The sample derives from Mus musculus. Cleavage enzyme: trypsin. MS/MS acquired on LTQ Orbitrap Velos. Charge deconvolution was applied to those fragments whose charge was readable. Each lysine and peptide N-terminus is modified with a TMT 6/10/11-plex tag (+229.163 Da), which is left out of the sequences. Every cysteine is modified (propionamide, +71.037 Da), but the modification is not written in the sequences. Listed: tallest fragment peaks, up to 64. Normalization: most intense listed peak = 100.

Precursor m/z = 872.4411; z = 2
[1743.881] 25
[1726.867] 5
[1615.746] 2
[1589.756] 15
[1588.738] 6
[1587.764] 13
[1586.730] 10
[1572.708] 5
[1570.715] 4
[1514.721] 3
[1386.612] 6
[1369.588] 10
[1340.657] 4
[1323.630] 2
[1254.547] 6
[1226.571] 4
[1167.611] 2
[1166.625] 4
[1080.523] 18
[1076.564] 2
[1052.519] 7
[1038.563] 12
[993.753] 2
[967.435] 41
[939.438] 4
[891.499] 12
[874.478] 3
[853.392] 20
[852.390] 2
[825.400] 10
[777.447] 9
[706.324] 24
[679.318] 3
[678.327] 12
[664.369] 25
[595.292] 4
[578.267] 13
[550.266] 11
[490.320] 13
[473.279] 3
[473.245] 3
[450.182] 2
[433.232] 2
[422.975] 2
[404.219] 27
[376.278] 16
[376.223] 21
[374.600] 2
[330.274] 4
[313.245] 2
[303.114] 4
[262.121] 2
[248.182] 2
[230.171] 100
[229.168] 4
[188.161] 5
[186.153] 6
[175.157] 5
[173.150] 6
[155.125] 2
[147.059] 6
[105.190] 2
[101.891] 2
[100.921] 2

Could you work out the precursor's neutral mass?
It is 1742.868 Da, since (m/z − 1.00728) × 2 gives that value.

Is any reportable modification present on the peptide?
Nope.

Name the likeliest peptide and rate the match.
CCQFNLCNK
Reliability: 0.99

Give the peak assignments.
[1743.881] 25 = parent
[1726.867] 5 = ?
[1615.746] 2 = ?
[1589.756] 15 = ?
[1588.738] 6 = ?
[1587.764] 13 = ?
[1586.730] 10 = ?
[1572.708] 5 = ?
[1570.715] 4 = ?
[1514.721] 3 = ?
[1386.612] 6 = ?
[1369.588] 10 = ?
[1340.657] 4 = ?
[1323.630] 2 = ?
[1254.547] 6 = ?
[1226.571] 4 = ?
[1167.611] 2 = ?
[1166.625] 4 = y7
[1080.523] 18 = b6
[1076.564] 2 = ?
[1052.519] 7 = a6
[1038.563] 12 = y6
[993.753] 2 = ?
[967.435] 41 = b5
[939.438] 4 = a5
[891.499] 12 = y5
[874.478] 3 = ?
[853.392] 20 = b4
[852.390] 2 = ?
[825.400] 10 = a4
[777.447] 9 = y4
[706.324] 24 = b3
[679.318] 3 = ?
[678.327] 12 = a3
[664.369] 25 = y3
[595.292] 4 = ?
[578.267] 13 = b2
[550.266] 11 = a2
[490.320] 13 = y2
[473.279] 3 = ?
[473.245] 3 = ?
[450.182] 2 = CQF internal
[433.232] 2 = ?
[422.975] 2 = ?
[404.219] 27 = b1
[376.278] 16 = y1
[376.223] 21 = a1
[374.600] 2 = ?
[330.274] 4 = ?
[313.245] 2 = ?
[303.114] 4 = CQ internal
[262.121] 2 = FN internal
[248.182] 2 = ?
[230.171] 100 = tag ion
[229.168] 4 = ?
[188.161] 5 = ?
[186.153] 6 = ?
[175.157] 5 = ?
[173.150] 6 = ?
[155.125] 2 = ?
[147.059] 6 = ?
[105.190] 2 = ?
[101.891] 2 = ?
[100.921] 2 = ?

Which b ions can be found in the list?
b1, b2, b3, b4, b5 and b6.

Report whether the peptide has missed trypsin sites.
The peptide contains none.

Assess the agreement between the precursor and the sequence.
By calculation the m/z is 872.4409, which means an error of +0.3 ppm.